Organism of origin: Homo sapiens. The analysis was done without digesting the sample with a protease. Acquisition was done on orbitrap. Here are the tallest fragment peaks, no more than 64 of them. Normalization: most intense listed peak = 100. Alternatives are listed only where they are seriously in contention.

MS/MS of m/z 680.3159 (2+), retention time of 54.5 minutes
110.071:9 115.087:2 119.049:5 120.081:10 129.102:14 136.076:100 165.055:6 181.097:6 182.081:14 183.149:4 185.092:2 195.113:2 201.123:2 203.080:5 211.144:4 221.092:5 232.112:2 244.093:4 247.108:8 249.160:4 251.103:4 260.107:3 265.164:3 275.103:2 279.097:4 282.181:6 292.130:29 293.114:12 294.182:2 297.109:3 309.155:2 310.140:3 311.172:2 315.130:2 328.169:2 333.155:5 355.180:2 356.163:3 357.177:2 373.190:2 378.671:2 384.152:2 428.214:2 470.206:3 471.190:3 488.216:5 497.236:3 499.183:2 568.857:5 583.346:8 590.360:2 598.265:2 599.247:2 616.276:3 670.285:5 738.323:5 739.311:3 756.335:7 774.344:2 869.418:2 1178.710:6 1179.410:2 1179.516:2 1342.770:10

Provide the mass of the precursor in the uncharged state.
1358.617 Da, obtained as 2 × (m/z − 1.00728).

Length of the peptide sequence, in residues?
11 residues long.

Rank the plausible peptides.
1. QMIDQASLYQY	almost certain, 99%

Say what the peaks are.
[(136.08, "Imm-Y"), (292.13, "y(2)-H2O"), (182.08, "y(1)"), (293.11, "y(2)-NH3"), (756.34, "b(7)-H2O"), (488.22, "b(4)"), (670.29, "b(6)-NH3"), (244.09, "int. DQ"), (260.11, "b(2)"), (310.14, "y(2)"), (356.16, "b(3)-NH3"), (471.19, "b(4)-NH3"), (616.28, "b(5)"), (470.21, "b(4)-H2O"), (373.19, "b(3)"), (869.42, "b(8)-H2O"), (774.34, "b(7)"), (232.11, "a(2)"), (598.27, "b(5)-H2O"), (357.18, "int. IDQ"), (599.25, "b(5)-NH3"), (428.21, "int. IDQA"), (355.18, "b(3)-H2O"), (315.13, "int. DQA"), (201.12, "int. SL")]

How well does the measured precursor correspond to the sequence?
Error -0.3 ppm vs. calculated m/z 680.3161.

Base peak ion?
That's Imm-Y at m/z 136.076, in other words the immonium ion of tyrosine.

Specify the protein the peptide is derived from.
NF-kappa-B inhibitor zeta (NFKBIZ, Q9BYH8), residues 279 to 289.

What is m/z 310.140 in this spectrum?
Identity of m/z 310.140: y(2) - the last 2 residues (QY), charge 1+.